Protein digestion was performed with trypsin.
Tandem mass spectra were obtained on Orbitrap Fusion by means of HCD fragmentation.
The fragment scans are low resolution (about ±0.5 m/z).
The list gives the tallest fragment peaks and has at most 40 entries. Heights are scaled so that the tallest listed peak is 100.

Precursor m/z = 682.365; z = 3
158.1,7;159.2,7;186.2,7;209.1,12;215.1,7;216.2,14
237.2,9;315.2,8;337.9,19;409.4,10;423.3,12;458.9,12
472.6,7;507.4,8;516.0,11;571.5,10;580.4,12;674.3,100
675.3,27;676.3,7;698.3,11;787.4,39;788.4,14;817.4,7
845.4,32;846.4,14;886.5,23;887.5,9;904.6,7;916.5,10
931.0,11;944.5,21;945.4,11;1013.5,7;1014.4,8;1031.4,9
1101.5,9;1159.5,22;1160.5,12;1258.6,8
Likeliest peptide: VDAQRGAFVSQVLPNSSAAK [0.90]
Chemical formula: C88H145N27O29; Theoretical neutral mass: 2044.0702 Da; Intensity explained: 79%; Cleavages seen: 8 of 19; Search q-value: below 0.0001; Stretches of unproven order: V1-D2, A3-A7, P14-K20
Peaks accounted for: 215.1 = b_2, 337.9 = y_7^2+, 423.3 = b_8^2+, 472.6 = b_9^2+, 507.4 = b_10-H2O^2+, 571.5 = b_11-H2O^2+, 580.4 = b_11^2+, 674.3 = y_7, 675.3 = y_7 M+1, 698.3 = b_7, 787.4 = y_8, 788.4 = y_8 M+1, 817.4 = a_8, 845.4 = b_8, 846.4 = b_8 M+1, 886.5 = y_9, 887.5 = y_9 M+1, 916.5 = a_9 or y_18^2+, 944.5 = b_9, 945.4 = b_9 M+1, 1013.5 = b_10-H2O, 1014.4 = y_10, 1031.4 = b_10, 1101.5 = y_11, 1159.5 = b_11, 1160.5 = b_11 M+1, 1258.6 = b_12